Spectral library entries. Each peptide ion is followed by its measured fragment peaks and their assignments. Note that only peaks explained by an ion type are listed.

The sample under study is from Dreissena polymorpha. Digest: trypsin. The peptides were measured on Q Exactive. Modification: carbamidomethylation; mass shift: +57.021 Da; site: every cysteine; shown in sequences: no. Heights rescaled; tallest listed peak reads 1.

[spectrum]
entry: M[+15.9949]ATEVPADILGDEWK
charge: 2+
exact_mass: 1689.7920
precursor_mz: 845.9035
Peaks
	129.103; 0.13 y1-H2O
	130.086; 0.04 y1-NH3
	147.113; 0.07 y1
	155.081; 0.11 b2-CH4SO
	159.092; 0.06 immonium W
	169.097; 0.02 int PA
	191.085; 0.20 a2
	213.087; 0.09 int TE-H2O
	219.080; 0.47 b2
	231.097; 0.12 int TE
	256.129; 0.02 b3-CH4SO
	284.124; 0.14 int PAD
	302.117; 0.14 b3-H2O
	312.156; 0.05 int TEV-H2O
	320.128; 0.12 b3
	330.167; 0.08 int TEV
	333.192; 0.09 y2
	385.170; 0.04 b4-CH4SO
	397.210; 0.10 int EVPA
	431.160; 0.20 b4-H2O
	444.223; 0.06 y3-H2O
	449.169; 0.22 b4
	484.237; 0.04 b5-CH4SO
	510.292; 0.05 int PADIL
	520.243; 0.06 a5
	530.227; 0.06 b5-H2O
	548.240; 0.05 b5
	577.264; 0.04 y4
	634.284; 0.18 y5
	747.370; 0.14 y6
	860.450; 0.11 y7
	975.486; 0.07 y8
	1046.512; 0.06 y9
	1125.555; 0.05 y10-H2O
	1143.569; 1.00 y10
	1242.635; 0.11 y11
	1371.682; 0.05 y12
	1472.715; 0.07 y13
Chance of being right: 99%

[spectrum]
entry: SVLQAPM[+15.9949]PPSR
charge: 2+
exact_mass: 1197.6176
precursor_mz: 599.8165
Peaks
	84.045; 0.11 immonium Q-NH3
	86.097; 1.00 immonium L/I
	101.071; 0.10 immonium Q
	104.053; 0.18 immonium M
	159.113; 0.36 a2
	175.119; 0.29 y1
	187.108; 0.41 b2
	300.192; 0.08 b3
	350.675; 0.13 y6++
	456.257; 0.19 y4
	636.345; 0.29 y6-CH4SO
	700.343; 0.51 y6
	707.384; 0.29 y7-CH4SO
	771.383; 0.27 y7
	835.440; 0.20 y8-CH4SO
	899.439; 0.09 y8
	948.522; 0.10 y9-CH4SO
	1012.520; 0.06 y9
Chance of being right: 99%

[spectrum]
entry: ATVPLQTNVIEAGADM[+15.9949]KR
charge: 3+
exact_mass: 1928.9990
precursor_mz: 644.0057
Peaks
	155.082; 0.45 b2-H2O
	173.092; 0.37 b2
	175.119; 1.00 y1
	254.149; 0.41 b3-H2O
	450.250; 0.14 y3
	629.334; 0.24 y6-CH4SO
	693.332; 0.45 y6
	700.371; 0.41 y7-CH4SO
	716.347; 0.14 y13-NH3++
	724.859; 0.23 y13++
	764.370; 0.50 y7
	829.412; 0.60 y8-CH4SO
	829.932; 0.45 y15++
	893.415; 0.72 y8
	1006.491; 0.51 y9
	1256.655; 0.15 y12-CH4SO
	1320.666; 0.14 y12
Chance of being right: 99%

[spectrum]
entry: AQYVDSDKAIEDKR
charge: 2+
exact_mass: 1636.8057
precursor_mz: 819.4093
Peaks
	175.119; 0.39 y1
	183.076; 0.13 b2-NH3
	200.102; 0.51 b2
	303.213; 1.00 y2
	363.166; 0.15 b3
	719.862; 0.18 y12++
	731.397; 0.11 y6
	859.501; 0.17 y7
	1061.551; 0.14 y9
	1176.581; 0.18 y10
	1275.647; 0.13 y11
	1438.706; 0.16 y12
Chance of being right: 99%

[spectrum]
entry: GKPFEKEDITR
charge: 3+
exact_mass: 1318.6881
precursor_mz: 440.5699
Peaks
	102.055; 0.24 immonium E
	112.087; 0.13 immonium R-NH3
	120.081; 0.99 immonium F
	169.097; 0.17 b2-NH3
	175.119; 1.00 y1
	186.124; 0.53 b2
	378.865; 0.14 y9+++
	389.252; 0.44 y3
	504.277; 0.15 y4
	519.271; 0.26 y8++
	567.794; 0.26 y9++
	633.318; 0.58 y5
	761.413; 0.46 y6
	890.454; 0.66 y7
	1037.523; 0.21 y8
Chance of being right: 99%